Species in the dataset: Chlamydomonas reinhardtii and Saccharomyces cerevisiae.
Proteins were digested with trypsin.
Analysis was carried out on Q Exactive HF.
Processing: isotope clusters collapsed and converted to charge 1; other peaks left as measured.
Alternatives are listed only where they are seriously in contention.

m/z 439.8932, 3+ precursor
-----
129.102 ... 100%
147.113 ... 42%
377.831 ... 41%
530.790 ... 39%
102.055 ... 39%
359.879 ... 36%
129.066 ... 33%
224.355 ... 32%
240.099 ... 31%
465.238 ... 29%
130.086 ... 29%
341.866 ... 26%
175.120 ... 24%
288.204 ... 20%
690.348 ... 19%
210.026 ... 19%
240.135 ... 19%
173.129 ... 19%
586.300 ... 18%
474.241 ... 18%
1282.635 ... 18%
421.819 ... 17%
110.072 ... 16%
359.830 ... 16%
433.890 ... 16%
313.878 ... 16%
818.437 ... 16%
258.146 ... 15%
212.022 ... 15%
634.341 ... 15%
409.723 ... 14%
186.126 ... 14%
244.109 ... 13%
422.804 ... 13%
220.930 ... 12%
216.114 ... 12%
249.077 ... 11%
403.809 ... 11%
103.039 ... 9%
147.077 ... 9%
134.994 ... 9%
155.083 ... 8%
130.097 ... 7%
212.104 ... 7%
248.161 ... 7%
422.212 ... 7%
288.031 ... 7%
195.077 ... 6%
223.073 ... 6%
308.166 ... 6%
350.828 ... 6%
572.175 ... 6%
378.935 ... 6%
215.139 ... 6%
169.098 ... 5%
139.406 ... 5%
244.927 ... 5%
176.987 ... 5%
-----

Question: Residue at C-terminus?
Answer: Lysine, K.

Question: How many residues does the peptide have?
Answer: The peptide is 10 residues long.

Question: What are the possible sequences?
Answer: EQLEKEEREK
Est. probability: 0.99

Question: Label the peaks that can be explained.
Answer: 129.102 (y1-H2O), 147.113 (y1), 530.790 (y8++), 102.055 (a1), 240.099 (b2-H2O), 465.238 (y7-H2O++), 130.086 (y1-NH3), 690.348 (y5), 586.300 (y9-NH3++), 474.241 (y7++), 433.890 (p-H2O+++), 818.437 (y6), 258.146 (y2-H2O), 409.723 (y6++)